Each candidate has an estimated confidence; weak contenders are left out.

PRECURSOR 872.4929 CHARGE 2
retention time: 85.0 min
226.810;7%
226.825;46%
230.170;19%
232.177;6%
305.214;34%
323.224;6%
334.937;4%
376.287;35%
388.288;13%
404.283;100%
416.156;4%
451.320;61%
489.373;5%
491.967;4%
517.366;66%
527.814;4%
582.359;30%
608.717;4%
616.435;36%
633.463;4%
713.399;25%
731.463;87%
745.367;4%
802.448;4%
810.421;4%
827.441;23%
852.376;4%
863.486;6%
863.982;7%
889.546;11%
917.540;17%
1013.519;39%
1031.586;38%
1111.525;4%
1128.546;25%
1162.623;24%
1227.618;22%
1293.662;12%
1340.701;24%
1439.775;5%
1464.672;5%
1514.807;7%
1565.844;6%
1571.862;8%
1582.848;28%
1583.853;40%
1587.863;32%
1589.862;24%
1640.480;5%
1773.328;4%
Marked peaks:
| m/z | ion |
|---|---|
| 305.214 | cleaved tag |
| 376.287 | a1 |
| 404.283 | b1 |
| 416.156 | DWN internal |
| 451.320 | y1 |
| 489.373 | a2 |
| 517.366 | b2 |
| 582.359 | y2 |
| 616.435 | b3 |
| 713.399 | y3 |
| 731.463 | b4 |
| 810.421 | y4-NH3 |
| 827.441 | y4 |
| 863.486 | prec-H2O++ |
| 863.982 | prec-NH3++ |
| 889.546 | a5 |
| 917.540 | b5 |
| 1013.519 | y5 |
| 1031.586 | b6 |
| 1111.525 | y6-NH3 |
| 1128.546 | y6 |
| 1162.623 | b7 |
| 1227.618 | y7 |
| 1293.662 | b8 |
| 1340.701 | y8 |
Possible sequences: {"[TMTpro]-VIVDWNMMK[TMTpro]": 0.99}
PTMs: a TMTpro tag on the N-terminus and a TMTpro tag on K9; Calculated mass: 1742.9709 Da; Matched intensity: 72%; Bonds covered: 8 of 8; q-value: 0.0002

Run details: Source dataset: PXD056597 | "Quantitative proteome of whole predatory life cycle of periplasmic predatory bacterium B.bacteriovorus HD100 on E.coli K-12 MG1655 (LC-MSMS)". The sample was obtained from Bdellovibrio bacteriovorus HD100. Experimental condition: strain: HD100 and K-12 MG1655; material: cell pellet; genotype: wild type; medium: Ca/HEPES buffer. Protease for the digest: trypsin. The instrument used was Orbitrap Fusion Lumos.